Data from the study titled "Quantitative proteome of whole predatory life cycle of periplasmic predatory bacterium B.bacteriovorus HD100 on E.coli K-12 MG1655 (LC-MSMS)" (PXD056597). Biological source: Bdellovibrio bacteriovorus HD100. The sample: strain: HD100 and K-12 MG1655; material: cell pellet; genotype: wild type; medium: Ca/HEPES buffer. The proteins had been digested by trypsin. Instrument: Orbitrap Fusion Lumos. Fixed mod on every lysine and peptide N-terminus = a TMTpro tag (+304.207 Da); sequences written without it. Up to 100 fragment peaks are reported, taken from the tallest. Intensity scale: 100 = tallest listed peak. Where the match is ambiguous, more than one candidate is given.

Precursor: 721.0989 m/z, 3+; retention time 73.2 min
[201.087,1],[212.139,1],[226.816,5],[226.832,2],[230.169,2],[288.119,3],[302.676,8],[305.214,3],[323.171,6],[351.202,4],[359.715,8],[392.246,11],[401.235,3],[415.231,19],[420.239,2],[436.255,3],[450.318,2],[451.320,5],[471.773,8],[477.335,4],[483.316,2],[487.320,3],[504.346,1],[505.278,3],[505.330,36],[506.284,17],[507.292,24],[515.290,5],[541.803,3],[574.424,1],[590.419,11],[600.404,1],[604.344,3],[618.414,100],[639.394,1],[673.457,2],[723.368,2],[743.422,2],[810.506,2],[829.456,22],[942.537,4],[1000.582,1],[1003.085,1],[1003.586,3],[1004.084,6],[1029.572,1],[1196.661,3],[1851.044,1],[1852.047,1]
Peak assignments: 451.320 y1 +K, 743.422 y3 +YE, 1196.661 y7, 420.239 b1 +D, 483.316 b3++ +LK, 541.803 y6-NH3++, 392.246 a1, 505.330 a2, 305.214 cleaved tag
Candidates: {"DLKPGWLYEK": "fairly high, 90%"}
Mods: only the fixed ones; Elemental formula: C84[13C]21H164N16[15N]6O25; Calculated mass: 2160.2765 Da; Precursor mass error: -0.7 ppm; Intensity explained: 19%; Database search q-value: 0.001; Protein's organism: Bdellovibrio bacteriovorus; Neutral mass: 2160.275 Da